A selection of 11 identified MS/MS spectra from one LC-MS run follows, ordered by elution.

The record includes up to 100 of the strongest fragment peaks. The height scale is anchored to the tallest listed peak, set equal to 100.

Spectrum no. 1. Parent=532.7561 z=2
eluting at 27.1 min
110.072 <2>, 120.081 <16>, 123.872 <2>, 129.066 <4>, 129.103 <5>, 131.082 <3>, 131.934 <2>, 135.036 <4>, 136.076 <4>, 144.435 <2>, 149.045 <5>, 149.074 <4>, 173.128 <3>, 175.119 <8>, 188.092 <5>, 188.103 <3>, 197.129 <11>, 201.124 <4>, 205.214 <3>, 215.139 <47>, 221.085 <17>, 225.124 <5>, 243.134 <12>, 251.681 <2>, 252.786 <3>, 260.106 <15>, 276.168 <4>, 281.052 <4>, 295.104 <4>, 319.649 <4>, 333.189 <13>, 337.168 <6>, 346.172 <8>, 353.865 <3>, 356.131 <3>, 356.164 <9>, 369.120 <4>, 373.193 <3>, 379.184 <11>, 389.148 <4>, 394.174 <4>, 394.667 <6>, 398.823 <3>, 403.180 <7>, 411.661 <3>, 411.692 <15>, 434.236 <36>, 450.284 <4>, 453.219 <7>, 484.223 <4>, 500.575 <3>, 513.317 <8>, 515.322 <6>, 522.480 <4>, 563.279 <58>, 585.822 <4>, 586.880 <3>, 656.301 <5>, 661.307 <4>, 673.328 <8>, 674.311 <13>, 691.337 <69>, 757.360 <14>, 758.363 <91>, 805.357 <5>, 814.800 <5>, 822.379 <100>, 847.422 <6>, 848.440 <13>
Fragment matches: 175.119 is y1 | 276.168 is y2 | 333.189 is y3 | 434.236 is y4 | 563.279 is y5 | 691.337 is y6 | 346.172 is y6++ | 822.379 is y7 | 411.692 is y7++ | 243.134 is b2 | 673.328 is y6-H2O | 674.311 is y6-NH3 | 337.168 is y6-H2O++ | 805.357 is y7-NH3 | 403.180 is y7-NH3++ | 225.124 is b2-H2O | 356.164 is b3-H2O | 484.223 is b4-H2O | 215.139 is a2 | 260.106 is internal-MQ | 373.193 is internal-IMQ | 389.148 is internal-MQE
ID: EIMQETGTR [0.99]
Formula: C42H73N13O17S; Backbone bonds with an ion: 7 of 8; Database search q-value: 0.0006; Source protein: Vigilin (HDLBP, Q00341); Location: 247-255; Precursor neutral mass: 1063.498 Da

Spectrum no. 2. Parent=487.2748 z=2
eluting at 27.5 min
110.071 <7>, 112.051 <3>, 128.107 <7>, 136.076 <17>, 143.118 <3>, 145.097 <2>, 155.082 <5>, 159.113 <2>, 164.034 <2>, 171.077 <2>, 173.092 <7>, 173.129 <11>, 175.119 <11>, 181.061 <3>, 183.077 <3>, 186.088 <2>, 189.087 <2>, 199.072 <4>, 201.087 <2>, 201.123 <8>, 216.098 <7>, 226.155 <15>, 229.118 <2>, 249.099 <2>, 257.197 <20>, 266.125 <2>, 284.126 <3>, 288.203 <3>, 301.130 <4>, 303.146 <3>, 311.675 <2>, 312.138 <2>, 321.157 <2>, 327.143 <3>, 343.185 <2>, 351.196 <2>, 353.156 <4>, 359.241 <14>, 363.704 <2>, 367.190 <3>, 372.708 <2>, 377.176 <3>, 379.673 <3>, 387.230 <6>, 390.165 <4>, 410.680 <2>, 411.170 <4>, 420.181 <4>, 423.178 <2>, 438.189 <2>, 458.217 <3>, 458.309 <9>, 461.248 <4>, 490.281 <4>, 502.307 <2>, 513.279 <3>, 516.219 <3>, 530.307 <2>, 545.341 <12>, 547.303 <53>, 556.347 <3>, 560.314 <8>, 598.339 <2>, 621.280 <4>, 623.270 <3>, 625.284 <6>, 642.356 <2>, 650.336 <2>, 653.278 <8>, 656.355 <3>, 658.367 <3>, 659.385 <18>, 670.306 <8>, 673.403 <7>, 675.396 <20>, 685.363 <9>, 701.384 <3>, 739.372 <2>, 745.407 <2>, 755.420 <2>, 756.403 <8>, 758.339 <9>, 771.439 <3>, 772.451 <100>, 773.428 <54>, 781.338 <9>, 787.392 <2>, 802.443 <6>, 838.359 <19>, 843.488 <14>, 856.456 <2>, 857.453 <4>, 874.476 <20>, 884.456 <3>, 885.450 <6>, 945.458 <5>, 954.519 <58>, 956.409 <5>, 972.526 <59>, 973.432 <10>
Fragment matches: 175.119 is y1 | 288.203 is y2 | 359.241 is y3 | 458.309 is y4 | 545.341 is y5 | 659.385 is y6 | 773.428 is y7 | 874.476 is y8 | 201.123 is b2 | 642.356 is y6-NH3 | 755.420 is y7-H2O | 756.403 is y7-NH3 | 857.453 is y8-NH3 | 173.129 is a2
ID: VTNNSVALR [0.99]
Formula: C40H72N14O14; Backbone bonds with an ion: 8 of 8; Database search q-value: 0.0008; Source protein: Cell division cycle 5-like protein (CDC5L, Q99459); Location: 343-351; Precursor neutral mass: 972.535 Da
Probable co-eluting peptide: EAPKGMLAR (2+, m/z 486.77): 201.087 is b2 | 490.281 is y4 | 547.303 is y5 | 675.396 is y6 | 772.451 is y7 | 843.488 is y8

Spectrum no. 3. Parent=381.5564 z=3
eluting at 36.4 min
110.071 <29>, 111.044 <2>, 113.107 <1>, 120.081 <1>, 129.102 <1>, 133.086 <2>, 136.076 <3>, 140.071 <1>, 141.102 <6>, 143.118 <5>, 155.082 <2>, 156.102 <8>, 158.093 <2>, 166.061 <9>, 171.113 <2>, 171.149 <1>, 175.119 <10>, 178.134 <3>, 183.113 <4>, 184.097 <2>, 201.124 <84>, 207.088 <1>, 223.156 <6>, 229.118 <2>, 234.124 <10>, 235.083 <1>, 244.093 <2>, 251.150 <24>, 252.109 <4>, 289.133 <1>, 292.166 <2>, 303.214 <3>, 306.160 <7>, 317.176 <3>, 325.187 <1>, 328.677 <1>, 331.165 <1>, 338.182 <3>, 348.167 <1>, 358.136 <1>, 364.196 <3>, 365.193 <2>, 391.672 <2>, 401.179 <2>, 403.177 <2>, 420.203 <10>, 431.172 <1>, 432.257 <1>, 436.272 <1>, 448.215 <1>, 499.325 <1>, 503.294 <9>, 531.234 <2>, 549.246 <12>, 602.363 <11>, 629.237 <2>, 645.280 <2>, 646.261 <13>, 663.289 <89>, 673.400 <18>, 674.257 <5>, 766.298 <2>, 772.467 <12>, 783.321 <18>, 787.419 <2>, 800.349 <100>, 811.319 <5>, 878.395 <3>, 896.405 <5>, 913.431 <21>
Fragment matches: 175.119 is y1 | 303.214 is y2 | 432.257 is y3 | 503.294 is y4 | 602.363 is y5 | 673.400 is y6 | 772.467 is y7 | 436.272 is y8++ | 158.093 is y1-NH3
ID: EAAVVAVAEKR [0.90]
Formula: C49H87N15O16; Backbone bonds with an ion: 8 of 10; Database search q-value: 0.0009; Source protein: Selenoprotein H (SELENOH, Q8IZQ5); Location: 11-21; Precursor neutral mass: 1141.647 Da
Probable co-eluting peptide: DIIHNENMR (3+, m/z 381.19): 229.118 is b2 | 306.160 is y2 | 420.203 is y3 | 549.246 is y4 | 663.289 is y5 | 800.349 is y6 | 913.431 is y7

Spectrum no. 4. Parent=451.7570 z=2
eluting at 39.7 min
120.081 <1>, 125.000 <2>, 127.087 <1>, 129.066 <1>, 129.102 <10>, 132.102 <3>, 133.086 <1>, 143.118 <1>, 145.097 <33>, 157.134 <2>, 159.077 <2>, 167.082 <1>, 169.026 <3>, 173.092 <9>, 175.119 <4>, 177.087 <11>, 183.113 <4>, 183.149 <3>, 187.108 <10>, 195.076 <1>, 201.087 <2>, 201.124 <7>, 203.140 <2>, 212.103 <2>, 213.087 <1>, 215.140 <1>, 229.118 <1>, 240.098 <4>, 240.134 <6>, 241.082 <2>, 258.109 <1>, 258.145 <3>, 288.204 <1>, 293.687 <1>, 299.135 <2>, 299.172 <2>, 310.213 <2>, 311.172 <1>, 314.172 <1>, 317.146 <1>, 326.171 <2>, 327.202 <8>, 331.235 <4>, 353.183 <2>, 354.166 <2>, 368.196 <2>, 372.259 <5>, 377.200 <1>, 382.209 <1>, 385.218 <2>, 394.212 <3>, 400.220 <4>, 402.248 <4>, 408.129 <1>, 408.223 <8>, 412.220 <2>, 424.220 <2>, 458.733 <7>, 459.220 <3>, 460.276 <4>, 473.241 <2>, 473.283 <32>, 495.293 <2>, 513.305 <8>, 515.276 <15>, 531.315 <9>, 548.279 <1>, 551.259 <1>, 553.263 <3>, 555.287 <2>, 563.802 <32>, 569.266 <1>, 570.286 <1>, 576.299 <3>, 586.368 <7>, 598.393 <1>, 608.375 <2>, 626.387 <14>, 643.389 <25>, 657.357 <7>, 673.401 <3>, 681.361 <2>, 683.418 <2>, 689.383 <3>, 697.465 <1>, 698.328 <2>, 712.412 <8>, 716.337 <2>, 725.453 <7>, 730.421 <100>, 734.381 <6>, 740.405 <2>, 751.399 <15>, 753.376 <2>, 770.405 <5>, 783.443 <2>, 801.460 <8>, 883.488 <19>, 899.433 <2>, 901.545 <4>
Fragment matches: 175.119 is y1 | 288.204 is y2 | 402.248 is y3 | 473.283 is y4 | 586.368 is y5 | 293.687 is y5++ | 643.389 is y6 | 730.421 is y7 | 801.460 is y8 | 173.092 is b2 | 317.146 is b4 | 385.218 is y3-NH3 | 712.412 is y7-H2O | 783.443 is y8-H2O | 299.135 is b4-H2O | 412.220 is b5-H2O | 145.097 is a2 | 159.077 is internal-AS | 240.134 is internal-SGI-H2O | 258.145 is internal-SGI | 299.172 is internal-IAN
ID: TASGIANLR [0.99]
Formula: C37H67N13O13; Backbone bonds with an ion: 8 of 8; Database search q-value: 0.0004; Source protein: KAT8 regulatory NSL complex subunit 1 (KANSL1, Q7Z3B3); Location: 384-392; Precursor neutral mass: 901.499 Da

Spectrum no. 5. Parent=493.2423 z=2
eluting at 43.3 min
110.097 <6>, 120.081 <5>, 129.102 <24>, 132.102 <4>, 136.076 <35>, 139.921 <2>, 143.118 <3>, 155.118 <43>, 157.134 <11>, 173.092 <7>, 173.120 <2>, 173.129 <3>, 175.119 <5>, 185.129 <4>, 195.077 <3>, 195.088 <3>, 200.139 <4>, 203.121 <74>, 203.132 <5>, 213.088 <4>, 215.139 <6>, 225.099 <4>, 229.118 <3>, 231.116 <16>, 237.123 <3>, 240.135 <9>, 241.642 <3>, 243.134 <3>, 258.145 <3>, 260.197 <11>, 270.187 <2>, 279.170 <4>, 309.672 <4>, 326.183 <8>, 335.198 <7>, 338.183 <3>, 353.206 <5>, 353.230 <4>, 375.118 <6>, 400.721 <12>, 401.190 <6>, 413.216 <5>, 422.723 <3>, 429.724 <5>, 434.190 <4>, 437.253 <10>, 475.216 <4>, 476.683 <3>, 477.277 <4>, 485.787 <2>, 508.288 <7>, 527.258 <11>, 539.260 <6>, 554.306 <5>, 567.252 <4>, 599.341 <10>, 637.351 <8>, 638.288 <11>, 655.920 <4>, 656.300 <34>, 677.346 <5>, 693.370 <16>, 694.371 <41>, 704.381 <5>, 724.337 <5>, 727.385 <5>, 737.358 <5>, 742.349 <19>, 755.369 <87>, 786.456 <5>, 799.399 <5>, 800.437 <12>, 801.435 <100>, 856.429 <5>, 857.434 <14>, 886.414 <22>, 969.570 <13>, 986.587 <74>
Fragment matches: 132.102 is y1 | 326.183 is y3 | 413.216 is y4 | 527.258 is y5 | 656.300 is y6 | 755.369 is y7 | 886.414 is y8 | 231.116 is b2 | 638.288 is y6-H2O | 737.358 is y7-H2O | 203.121 is a2
ID: VMVENSHGL [0.99]
Formula: C41H68N12O14S; Backbone bonds with an ion: 7 of 8; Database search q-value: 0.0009; Precursor neutral mass: 984.470 Da
Probable co-eluting peptide: GAYGQAVRY (2+, m/z 492.75): 338.183 is y2 | 437.253 is y3 | 508.288 is y4 | 693.370 is y6 | 856.429 is y7

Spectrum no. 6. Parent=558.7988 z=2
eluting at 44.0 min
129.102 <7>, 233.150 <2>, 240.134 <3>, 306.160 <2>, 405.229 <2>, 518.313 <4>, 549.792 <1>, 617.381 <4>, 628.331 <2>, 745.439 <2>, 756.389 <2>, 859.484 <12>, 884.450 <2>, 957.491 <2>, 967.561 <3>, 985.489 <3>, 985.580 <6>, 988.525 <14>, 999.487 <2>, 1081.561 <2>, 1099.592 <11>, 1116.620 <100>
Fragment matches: 233.150 is y2 | 628.331 is b5 | 756.389 is b6 | 884.450 is b7 | 985.489 is b8 | 240.134 is b2-H2O | 549.792 is parent-H2O++
ID: KEQELQQTL [0.90]
Formula: C47H81N13O18; Backbone bonds with an ion: 4 of 8; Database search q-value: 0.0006; Source protein: Plectin (PLEC, Q15149); Location: 2198-2206; Precursor neutral mass: 1115.583 Da
Probable co-eluting peptide: KENQVIVRM (2+, m/z 558.81): 306.160 is y2 | 405.229 is y3 | 518.313 is y4 | 617.381 is y5 | 745.439 is y6 | 859.484 is y7 | 988.525 is y8

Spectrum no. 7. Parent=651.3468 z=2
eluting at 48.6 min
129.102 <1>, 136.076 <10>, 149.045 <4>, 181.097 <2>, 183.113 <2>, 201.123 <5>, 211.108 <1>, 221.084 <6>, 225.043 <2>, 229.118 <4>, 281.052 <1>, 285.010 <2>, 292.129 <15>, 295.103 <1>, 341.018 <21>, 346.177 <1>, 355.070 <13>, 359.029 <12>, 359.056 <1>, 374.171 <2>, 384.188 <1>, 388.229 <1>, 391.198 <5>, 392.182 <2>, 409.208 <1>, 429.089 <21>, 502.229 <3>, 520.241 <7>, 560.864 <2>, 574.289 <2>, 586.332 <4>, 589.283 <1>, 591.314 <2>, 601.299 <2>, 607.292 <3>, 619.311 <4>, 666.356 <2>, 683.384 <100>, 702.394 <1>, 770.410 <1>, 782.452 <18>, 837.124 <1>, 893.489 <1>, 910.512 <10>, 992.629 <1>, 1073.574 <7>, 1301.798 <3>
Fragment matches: 586.332 is y5 | 683.384 is y6 | 782.452 is y7 | 910.512 is y8 | 1073.574 is y9 | 229.118 is b2 | 392.182 is b3 | 520.241 is b4 | 619.311 is b5 | 666.356 is y6-NH3 | 893.489 is y8-NH3 | 211.108 is b2-H2O | 374.171 is b3-H2O | 502.229 is b4-H2O | 601.299 is b5-H2O | 201.123 is a2 | 591.314 is a5 | 292.129 is internal-YQ | 391.198 is internal-VYQ | 136.076 is immonium Y
ID: EVYQVPPSVQR [0.99]
Formula: C58H92N16O18; Backbone bonds with an ion: 5 of 10; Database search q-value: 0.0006; Source protein: Enhancer of filamentation 1 (NEDD9, Q14511); Location: 130-140; Precursor neutral mass: 1300.679 Da

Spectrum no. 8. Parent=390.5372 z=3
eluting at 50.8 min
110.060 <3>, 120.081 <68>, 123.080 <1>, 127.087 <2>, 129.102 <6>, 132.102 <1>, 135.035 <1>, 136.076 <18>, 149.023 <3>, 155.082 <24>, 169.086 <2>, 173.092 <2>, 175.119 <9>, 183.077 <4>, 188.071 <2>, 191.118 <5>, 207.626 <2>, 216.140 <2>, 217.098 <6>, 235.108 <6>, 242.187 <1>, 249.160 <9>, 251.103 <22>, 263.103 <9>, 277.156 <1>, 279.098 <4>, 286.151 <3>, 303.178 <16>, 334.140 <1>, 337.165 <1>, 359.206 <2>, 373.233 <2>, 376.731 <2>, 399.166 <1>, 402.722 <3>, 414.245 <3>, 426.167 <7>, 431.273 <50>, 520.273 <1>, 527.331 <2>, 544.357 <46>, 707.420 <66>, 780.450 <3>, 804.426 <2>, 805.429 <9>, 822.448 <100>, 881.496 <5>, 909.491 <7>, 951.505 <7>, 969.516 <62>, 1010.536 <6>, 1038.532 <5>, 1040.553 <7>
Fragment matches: 175.119 is y1 | 303.178 is y2 | 431.273 is y3 | 216.140 is y3++ | 544.357 is y4 | 707.420 is y5 | 822.448 is y6 | 969.516 is y7 | 1040.553 is y8 | 286.151 is y2-NH3 | 414.245 is y3-NH3 | 207.626 is y3-NH3++ | 527.331 is y4-NH3 | 805.429 is y6-NH3 | 402.722 is y6-H2O++ | 951.505 is y7-H2O | 183.077 is b2-H2O | 173.092 is a2 | 235.108 is internal-FD-CO | 242.187 is internal-IK | 249.160 is internal-YI-CO | 251.103 is internal-DY-CO | 263.103 is internal-FD | 277.156 is internal-YI | 279.098 is internal-DY | 334.140 is internal-AFD | 426.167 is internal-FDY | 120.081 is immonium F | 136.076 is immonium Y
ID: EAFDYIKQR [0.99]
Formula: C53H80N14O16; Backbone bonds with an ion: 8 of 8; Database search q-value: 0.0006; Source protein: Dual specificity protein phosphatase 5 (DUSP5, Q16690); Location: 288-296; Precursor neutral mass: 1168.590 Da

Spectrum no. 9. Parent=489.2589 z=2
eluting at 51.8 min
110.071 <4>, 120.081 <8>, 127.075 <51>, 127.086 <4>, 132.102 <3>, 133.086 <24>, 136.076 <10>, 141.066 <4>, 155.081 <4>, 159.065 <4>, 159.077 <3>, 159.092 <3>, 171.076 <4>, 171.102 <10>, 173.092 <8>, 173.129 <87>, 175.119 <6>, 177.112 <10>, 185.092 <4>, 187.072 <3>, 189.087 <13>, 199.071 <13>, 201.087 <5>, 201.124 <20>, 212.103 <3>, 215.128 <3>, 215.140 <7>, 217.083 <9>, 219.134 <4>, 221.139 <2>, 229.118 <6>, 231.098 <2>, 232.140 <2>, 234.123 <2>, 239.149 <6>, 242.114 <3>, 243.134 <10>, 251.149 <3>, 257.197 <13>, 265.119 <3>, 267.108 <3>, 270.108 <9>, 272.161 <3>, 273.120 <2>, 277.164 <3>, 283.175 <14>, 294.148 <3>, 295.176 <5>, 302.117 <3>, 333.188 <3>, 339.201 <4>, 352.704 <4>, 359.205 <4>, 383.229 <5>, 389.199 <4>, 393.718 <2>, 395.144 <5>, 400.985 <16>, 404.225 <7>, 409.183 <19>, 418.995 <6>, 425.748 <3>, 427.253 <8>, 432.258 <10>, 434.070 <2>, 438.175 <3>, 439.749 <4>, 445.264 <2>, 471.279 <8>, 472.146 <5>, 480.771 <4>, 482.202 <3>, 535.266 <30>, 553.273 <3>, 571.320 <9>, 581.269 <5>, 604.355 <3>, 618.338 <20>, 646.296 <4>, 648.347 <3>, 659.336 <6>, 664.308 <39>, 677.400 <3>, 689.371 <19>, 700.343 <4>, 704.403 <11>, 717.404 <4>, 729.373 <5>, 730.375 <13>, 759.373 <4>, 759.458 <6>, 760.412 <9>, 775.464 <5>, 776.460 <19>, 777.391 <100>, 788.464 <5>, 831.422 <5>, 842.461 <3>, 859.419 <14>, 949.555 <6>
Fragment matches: 175.119 is y1 | 232.140 is y2 | 333.188 is y3 | 404.225 is y4 | 535.266 is y5 | 664.308 is y6 | 777.391 is y7 | 389.199 is y7++ | 201.124 is b2 | 646.296 is y6-H2O | 173.129 is a2
ID: TVIEMATGR [0.99]
Formula: C40H72N12O14S; Backbone bonds with an ion: 7 of 8; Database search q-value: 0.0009; Source protein: Mitogen-activated protein kinase kinase kinase 6 (MAP3K6, O95382); Location: 838-846; Precursor neutral mass: 976.503 Da

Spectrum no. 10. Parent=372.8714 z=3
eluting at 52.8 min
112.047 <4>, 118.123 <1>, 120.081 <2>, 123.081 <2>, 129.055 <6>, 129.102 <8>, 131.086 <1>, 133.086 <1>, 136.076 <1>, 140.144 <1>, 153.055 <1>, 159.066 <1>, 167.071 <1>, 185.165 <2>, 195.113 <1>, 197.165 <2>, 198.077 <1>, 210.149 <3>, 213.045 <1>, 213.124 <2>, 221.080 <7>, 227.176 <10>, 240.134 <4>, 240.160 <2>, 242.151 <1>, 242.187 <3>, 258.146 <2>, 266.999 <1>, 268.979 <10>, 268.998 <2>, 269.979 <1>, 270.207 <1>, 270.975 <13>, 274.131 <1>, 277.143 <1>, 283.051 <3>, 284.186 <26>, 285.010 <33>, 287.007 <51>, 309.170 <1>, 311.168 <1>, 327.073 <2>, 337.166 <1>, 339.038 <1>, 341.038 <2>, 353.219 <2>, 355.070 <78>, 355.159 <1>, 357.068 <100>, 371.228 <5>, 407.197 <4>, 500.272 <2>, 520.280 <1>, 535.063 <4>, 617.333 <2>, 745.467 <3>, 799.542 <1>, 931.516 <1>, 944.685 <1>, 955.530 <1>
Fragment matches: 407.197 is y3 | 520.280 is y4 | 617.333 is y5 | 309.170 is y5++ | 258.146 is b2 | 371.228 is b3 | 500.272 is b4 | 240.134 is b2-H2O | 353.219 is b3-H2O
ID: KELEPLKEM [0.90]
Formula: C49H85N11O16S; Backbone bonds with an ion: 5 of 8; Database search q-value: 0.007; Precursor neutral mass: 1115.592 Da

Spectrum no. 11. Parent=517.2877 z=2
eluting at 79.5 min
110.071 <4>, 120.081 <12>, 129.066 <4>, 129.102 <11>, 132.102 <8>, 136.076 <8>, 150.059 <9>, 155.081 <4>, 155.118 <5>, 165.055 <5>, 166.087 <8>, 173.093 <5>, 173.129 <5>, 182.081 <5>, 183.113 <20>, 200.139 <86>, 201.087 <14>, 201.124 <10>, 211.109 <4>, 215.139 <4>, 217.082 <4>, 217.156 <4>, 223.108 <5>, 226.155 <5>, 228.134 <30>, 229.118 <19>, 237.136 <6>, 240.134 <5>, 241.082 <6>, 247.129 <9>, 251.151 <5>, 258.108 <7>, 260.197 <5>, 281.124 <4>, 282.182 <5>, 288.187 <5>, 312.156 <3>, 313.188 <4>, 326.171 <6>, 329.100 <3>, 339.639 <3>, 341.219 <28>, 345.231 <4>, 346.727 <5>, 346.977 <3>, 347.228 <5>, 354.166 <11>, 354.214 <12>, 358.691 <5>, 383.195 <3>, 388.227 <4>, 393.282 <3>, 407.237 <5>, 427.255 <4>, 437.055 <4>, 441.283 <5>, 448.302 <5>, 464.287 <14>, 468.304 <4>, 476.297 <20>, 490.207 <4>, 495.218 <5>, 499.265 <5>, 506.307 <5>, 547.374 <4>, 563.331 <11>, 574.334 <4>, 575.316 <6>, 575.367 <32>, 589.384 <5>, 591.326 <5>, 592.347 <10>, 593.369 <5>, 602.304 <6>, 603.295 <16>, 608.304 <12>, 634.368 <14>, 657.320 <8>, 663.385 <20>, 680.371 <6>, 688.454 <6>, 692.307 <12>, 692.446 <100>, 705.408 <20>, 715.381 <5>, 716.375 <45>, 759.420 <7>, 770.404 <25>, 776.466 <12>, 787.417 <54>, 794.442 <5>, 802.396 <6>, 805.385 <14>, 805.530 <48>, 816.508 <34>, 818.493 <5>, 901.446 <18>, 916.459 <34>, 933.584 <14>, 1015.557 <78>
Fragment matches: 166.087 is y1 | 223.108 is y2 | 464.287 is y4 | 592.347 is y5 | 663.385 is y6 | 776.466 is y7 | 258.108 is b2 | 575.316 is y5-NH3 | 241.082 is b2-NH3 | 354.166 is b3-NH3 | 680.371 is b6-H2O | 794.442 is b7-NH3 | 120.081 is immonium F
ID: QELAQKLGF [0.90]
Formula: C47H76N12O14; Backbone bonds with an ion: 6 of 8; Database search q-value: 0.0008; Source protein: Zinc finger CCCH domain-containing protein 7A (ZC3H7A, Q8IWR0); Location: 164-172; Precursor neutral mass: 1032.561 Da

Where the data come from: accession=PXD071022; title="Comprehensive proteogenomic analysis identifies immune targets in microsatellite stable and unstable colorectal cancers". The biological material was derived from Homo sapiens. Recorded for this sample: material: primary tumor tissue (colon); clinical group: colorectal adenocarcinoma; extract: HLA class I peptides (W6/32 immunoprecipitation). Undigested sample; no protease applied. Source instrument: Orbitrap Ascend.